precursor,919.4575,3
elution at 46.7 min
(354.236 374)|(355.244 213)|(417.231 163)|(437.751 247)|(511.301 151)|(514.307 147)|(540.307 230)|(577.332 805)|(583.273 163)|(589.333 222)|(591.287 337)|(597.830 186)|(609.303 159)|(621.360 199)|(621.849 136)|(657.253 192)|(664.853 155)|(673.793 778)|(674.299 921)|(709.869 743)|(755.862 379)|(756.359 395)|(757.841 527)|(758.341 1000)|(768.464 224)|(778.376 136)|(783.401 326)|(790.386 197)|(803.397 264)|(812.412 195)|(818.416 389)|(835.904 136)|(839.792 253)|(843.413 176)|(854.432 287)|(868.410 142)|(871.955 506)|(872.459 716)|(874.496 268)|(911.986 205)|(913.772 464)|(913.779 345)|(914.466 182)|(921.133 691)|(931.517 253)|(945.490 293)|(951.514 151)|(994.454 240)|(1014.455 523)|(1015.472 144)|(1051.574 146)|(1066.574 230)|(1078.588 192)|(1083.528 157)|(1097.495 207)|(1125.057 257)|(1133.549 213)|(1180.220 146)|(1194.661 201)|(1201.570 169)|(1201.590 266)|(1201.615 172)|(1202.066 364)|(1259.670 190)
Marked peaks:
ion	m/z
b5	657.253
y16^2	871.955
y16^2 isotope	872.459
precursor-NH3^3	913.779
y17^2	945.490
b8	1014.455
y10	1133.549
Best hit: YYSENPLFPIANTIADINIDM[+15.9949]IGR, uncertain
Precursor neutral mass: 2755.351 Da

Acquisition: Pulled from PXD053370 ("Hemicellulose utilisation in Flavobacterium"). Source organism: Flavobacterium sp. F52. The sample: material: whole cells; medium: minimal A medium with glucose. The digest was prepared with trypsin. MS/MS acquired on Orbitrap Fusion.